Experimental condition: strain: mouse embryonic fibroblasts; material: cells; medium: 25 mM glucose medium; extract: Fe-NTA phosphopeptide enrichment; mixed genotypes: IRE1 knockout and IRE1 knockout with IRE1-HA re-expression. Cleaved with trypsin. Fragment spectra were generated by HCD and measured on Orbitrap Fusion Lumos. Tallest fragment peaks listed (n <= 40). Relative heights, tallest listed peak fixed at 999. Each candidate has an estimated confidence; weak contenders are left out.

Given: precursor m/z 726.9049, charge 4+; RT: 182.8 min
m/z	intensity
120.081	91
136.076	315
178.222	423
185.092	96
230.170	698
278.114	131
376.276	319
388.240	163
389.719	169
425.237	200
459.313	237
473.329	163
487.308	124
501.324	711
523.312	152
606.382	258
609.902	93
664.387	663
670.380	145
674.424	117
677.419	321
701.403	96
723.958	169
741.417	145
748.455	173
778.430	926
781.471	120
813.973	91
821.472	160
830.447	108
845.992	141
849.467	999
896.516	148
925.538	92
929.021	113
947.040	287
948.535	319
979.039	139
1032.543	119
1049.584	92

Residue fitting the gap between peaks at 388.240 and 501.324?
The two peaks differ by 113.084; this matches leucine or isoleucine (L/I), residue mass 113.084.

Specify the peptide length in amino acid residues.
The peptide is 20 residues long.

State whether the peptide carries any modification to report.
Yes. Present: a TMT 6/10/11-plex tag on the N-terminus, a TMT 6/10/11-plex tag on K14, oxidation on M19 and a TMT 6/10/11-plex tag on K20.

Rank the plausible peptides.
(tmt)-ASLYNAVTTEDVEK(tmt)LAAFM(ox)K(tmt) (prob. 0.99)

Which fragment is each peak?
849.467: b6, 778.430: b5, 501.324: b3, 230.170: whole tag, 664.387: b4, 677.419: y4-CH4SO, 376.276: y1, 948.535: b7, 136.076: immonium Y, 947.040: y13-CH4SO++, 606.382: y3-CH4SO, 459.313: y2-CH4SO, 748.455: y5-CH4SO, 473.329: a3, 388.240: b2, 821.472: a6, 523.312: y2, 670.380: y3, 741.417: y4, 979.039: y13++, 278.114: internal-YN, 487.308: internal-EK(tmt), 701.403: internal-DVEK(tmt), 925.538: y6, 1049.584: b8, 120.081: immonium F